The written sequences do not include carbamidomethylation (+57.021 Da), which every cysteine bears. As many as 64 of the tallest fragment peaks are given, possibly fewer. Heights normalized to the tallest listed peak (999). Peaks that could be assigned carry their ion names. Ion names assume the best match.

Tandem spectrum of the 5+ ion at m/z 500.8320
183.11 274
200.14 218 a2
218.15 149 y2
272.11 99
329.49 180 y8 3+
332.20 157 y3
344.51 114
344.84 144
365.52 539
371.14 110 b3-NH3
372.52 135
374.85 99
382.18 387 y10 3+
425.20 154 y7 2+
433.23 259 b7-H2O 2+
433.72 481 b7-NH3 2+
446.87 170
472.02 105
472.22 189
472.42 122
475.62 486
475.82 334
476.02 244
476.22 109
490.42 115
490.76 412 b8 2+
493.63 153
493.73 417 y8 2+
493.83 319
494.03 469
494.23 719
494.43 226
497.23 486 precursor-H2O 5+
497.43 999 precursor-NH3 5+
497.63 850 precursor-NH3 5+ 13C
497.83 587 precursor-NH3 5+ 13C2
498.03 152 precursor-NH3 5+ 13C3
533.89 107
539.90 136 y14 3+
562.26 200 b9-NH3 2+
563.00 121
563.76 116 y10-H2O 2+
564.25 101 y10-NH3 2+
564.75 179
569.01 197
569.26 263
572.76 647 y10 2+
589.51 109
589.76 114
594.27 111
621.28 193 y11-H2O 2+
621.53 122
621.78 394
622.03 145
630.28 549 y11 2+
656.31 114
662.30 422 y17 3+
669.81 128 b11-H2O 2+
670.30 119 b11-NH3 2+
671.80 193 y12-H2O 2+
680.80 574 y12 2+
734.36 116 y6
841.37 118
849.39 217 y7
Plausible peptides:
1. QVCKPRNPCTDGTHDCNKNAK	almost certain
Modifications: only the fixed ones
Elemental formula: C98H162N36O35S3
Share of listed intensity explained: 57%
Bond coverage: 11 of 20
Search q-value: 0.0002
From protein: Thrombospondin-1 (Thbs1, P35441)
Order not shown by the fragments: Q1-K4, P5-N7, G12-T13, C16-K18, A20-K21

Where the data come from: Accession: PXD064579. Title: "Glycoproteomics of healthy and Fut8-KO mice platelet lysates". Organism: Mus musculus. Sample details: material: platelet lysate; extract: HILIC glycopeptide enrichment of tryptic peptides. Proteins were subjected to digestion with trypsin. The mass spectrometer used was Orbitrap Exploris 480, with HCD as the fragmentation method.